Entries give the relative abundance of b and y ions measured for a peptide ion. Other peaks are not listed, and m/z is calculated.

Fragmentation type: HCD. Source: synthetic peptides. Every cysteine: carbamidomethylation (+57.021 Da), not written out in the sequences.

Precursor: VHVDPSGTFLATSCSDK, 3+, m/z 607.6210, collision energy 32
119.0709;0.014 = b2++
147.1128;1.000 = y1
226.1186;0.058 = b4++
237.1346;0.047 = b2
262.1397;0.037 = y2
318.1610;0.010 = b6++
336.2030;0.016 = b3
346.6718;0.003 = b7++
349.1447;0.013 = y6++
349.1718;0.032 = y3
397.1956;0.013 = b8++
441.2053;0.025 = y8++
451.2299;0.057 = b4
470.7298;0.009 = b9++
509.2024;0.041 = y4
514.7395;0.002 = y9++
548.2827;0.012 = b5
562.7904;0.019 = b11++
596.2344;0.027 = y5
692.3362;0.021 = b7
697.2821;0.087 = y6
768.3193;0.168 = y7
780.3616;0.014 = b15++
793.3839;0.057 = b8
881.4033;0.086 = y8
940.4523;0.066 = b9
1028.4717;0.007 = y9
1124.5735;0.006 = b11
1129.5194;0.002 = y10

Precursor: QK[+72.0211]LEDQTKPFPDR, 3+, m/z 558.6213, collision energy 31
175.1190;0.903 = y1
194.1030;0.006 = y3++
267.6372;0.003 = y4++
290.1459;0.051 = y2
316.1635;0.120 = y5++
329.1819;0.060 = b2
380.2110;0.078 = y6++
387.1987;0.120 = y3
442.2660;0.021 = b3
494.7642;0.036 = y8++
534.2671;0.034 = y4
552.2776;0.135 = y9++
571.3086;0.033 = b4
616.7990;0.291 = y10++
631.3198;1.000 = y5
644.3326;0.003 = b10++
673.3409;0.347 = y11++
686.3356;0.060 = b5
759.4148;0.091 = y6
773.3990;0.027 = y12++
814.3941;0.009 = b6
860.4625;0.050 = y7
1103.5480;0.014 = y9

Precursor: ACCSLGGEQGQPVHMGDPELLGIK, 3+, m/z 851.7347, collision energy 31
147.1128;0.358 = y1
159.1128;0.029 = y3++
232.0750;0.876 = b2
260.1969;0.082 = y2
272.1969;0.016 = y5++
317.2183;0.296 = y3
392.1057;0.301 = b3
430.3024;0.195 = y4
479.1377;0.197 = b4
543.3865;0.117 = y5
592.2218;0.054 = b5
605.3184;0.082 = y11++
649.2432;0.017 = b6
703.3790;0.197 = y13++
706.2647;0.028 = b7
769.4818;1.000 = y7
795.9191;0.155 = y15++
835.3073;0.169 = b8
884.5088;0.082 = y8
941.5302;0.199 = y9
952.9803;0.050 = y18++
981.4911;0.657 = y19++
1020.3873;0.020 = b10
1038.0331;0.426 = y20++
1072.5707;0.033 = y10
1081.5492;0.499 = y21++
1161.5645;0.119 = y22++
1209.6296;0.211 = y11
1405.7509;0.186 = y13
1590.8308;0.065 = y15
1847.9320;0.017 = y17

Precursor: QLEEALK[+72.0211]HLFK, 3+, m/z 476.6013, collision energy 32
147.1128;1.000 = y1
204.1363;0.056 = y3++
242.1499;0.167 = b2
272.6657;0.128 = y4++
294.1812;0.818 = y2
371.1925;0.070 = b3
372.7238;0.293 = y5++
407.2653;0.396 = y3
429.2658;0.578 = y6++
464.7844;0.841 = y7++
500.2351;0.045 = b4
529.3057;0.344 = y8++
544.3242;0.810 = y4
571.2722;0.057 = b5
593.8270;0.291 = y9++
641.3455;0.044 = b10++
744.4403;0.789 = y5
857.5244;0.249 = y6
928.5615;0.177 = y7
1057.6040;0.063 = y8

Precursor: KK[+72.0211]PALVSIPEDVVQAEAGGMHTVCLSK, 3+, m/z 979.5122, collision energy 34
147.1128;0.096 = y1
234.1448;0.272 = y2
329.2183;1.000 = b2
347.2289;0.149 = y3
497.3082;0.077 = b4
625.8531;0.086 = b11++
709.4607;0.189 = b6
796.4927;0.101 = b7
909.5768;0.693 = b8
1089.5179;0.145 = y10
1250.6991;0.193 = b11
1349.7675;0.073 = b12
1448.8359;0.102 = b13

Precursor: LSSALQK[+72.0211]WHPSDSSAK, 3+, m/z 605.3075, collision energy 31
147.1128;1.000 = y1
201.1234;0.791 = b2
218.1499;0.128 = y2
288.1554;0.173 = b3
305.1819;0.131 = y3
346.1665;0.153 = y7++
392.2140;0.425 = y4
472.2766;0.083 = b5
507.2409;0.188 = y5
507.7356;0.070 = y9++
594.2729;0.332 = y6
607.7936;0.463 = y10++
654.3408;0.075 = b11++
671.8229;0.616 = y11++
691.3257;0.731 = y7
711.8542;0.019 = b12++
728.3650;0.219 = y12++
755.3702;0.032 = b13++
763.8835;0.207 = y13++
800.4512;0.048 = b7
807.3995;0.668 = y14++
828.3846;0.317 = y8
834.4048;0.027 = b15++
850.9155;0.514 = y15++
1014.4639;0.220 = y9
1214.5801;0.076 = y10
1342.6385;0.088 = y11

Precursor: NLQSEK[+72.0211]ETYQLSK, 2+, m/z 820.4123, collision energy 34
147.1128;1.000 = y1
228.1343;0.607 = b2
234.1448;0.363 = y2
347.2289;0.554 = y3
356.1928;0.470 = b3
475.2875;0.304 = y4
638.3508;0.363 = y5
1068.5571;0.448 = y8
1284.6318;0.708 = y10